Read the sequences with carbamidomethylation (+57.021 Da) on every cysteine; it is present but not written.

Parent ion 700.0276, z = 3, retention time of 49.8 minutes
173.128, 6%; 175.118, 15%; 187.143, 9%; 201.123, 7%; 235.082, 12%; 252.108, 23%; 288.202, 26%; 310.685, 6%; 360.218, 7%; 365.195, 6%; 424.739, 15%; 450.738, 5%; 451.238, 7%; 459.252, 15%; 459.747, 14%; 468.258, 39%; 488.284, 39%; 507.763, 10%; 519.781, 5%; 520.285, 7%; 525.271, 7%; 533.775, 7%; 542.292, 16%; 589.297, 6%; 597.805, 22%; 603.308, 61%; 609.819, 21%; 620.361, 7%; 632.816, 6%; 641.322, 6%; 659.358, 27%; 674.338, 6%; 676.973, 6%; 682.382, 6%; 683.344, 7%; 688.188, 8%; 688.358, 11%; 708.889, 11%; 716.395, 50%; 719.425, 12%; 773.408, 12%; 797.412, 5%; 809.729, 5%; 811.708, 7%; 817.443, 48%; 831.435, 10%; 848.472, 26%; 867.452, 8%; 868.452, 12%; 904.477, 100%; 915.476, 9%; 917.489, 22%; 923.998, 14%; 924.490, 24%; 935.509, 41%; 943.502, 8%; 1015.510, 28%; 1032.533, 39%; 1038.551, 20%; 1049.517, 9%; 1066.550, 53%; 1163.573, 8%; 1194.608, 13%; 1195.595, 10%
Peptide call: NHIRVVESMQSTLDAEIR
How sure: 50%
Other possibilities: NHLRVVESMQSTLDAEIR (prob. 50%)
These differ only by I and L, which have the same mass.
Peak assignments (best match):
175.12,y1+
288.20,y2+
488.28,y4+
603.31,y5+
716.40,y6+
817.44,y7+
904.48,y8+
1032.53,y9+
1163.57,y10+
867.45,y15++
924.00,y16++
252.11,b2+
365.20,b3+
620.36,b5+
310.69,b5++
719.43,b6+
360.22,b6++
848.47,b7+
424.74,b7++
935.51,b8+
468.26,b8++
1066.55,b9+
533.78,b9++
1194.61,b10+
597.81,b10++
641.32,b11++
1015.51,y9-NH3+
507.76,y9-H2O++
915.48,y16-NH3++
235.08,b2-NH3+
831.44,b7-NH3+
917.49,b8-H2O+
459.25,b8-H2O++
459.75,b8-NH3++
1049.52,b9-NH3+
525.27,b9-NH3++
589.30,b10-NH3++
632.82,b11-NH3++
683.34,b12-NH3++
1038.55,a9+

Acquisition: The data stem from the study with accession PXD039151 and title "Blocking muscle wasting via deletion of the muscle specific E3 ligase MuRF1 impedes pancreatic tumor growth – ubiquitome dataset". Derived from Mus musculus. The study asks whether the muscle-specific E3 ubiquitin ligase MuRF1 is required for muscle wasting caused by pancreatic cancer. Wild-type and MuRF1 knockout mice received orthotopic KPC pancreatic tumor cells or saline (sham), and tibialis anterior muscles were collected over tumor progression. This dataset covers the ubiquitinome, measured on pooled muscle samples per group. Sample details: material: tibialis anterior muscle (pooled); extract: diGly (K-ε-GG) ubiquitin remnant peptide enrichment. Digest: trypsin. Instrument used: Orbitrap Fusion Lumos. Fragmentation used: HCD.